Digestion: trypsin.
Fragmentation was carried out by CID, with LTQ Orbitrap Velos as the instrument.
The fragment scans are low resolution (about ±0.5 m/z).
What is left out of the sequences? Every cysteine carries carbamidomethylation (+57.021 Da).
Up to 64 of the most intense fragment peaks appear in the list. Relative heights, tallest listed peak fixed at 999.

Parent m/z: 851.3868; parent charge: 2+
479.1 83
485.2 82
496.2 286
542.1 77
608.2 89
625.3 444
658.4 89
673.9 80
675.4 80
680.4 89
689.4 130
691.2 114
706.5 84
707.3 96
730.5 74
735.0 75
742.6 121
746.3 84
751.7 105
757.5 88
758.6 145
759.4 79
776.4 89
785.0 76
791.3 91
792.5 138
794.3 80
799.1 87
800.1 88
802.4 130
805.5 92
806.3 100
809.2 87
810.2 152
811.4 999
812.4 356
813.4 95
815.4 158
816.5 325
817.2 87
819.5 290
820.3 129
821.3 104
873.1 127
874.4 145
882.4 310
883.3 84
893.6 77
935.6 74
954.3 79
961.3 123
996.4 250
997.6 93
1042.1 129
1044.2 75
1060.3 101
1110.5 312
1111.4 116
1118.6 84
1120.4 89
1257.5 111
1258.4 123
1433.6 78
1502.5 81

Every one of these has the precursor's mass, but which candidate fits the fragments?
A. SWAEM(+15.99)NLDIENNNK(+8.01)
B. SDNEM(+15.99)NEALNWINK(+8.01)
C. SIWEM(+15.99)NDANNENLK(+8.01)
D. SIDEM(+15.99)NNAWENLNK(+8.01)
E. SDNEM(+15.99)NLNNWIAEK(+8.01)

D

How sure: confident, 99%
What each peak is:
y(4): 496.2
y(5): 625.3
y(6): 811.4
y(7): 882.4
y(8): 996.4
y(9): 1110.5
y(10): 1257.5
b(12): 1433.6
b(9)-NH3: 1060.3
y(6) iso1: 812.4
y(7) iso1: 883.3
y(8) iso1: 997.6
y(9) iso1: 1111.4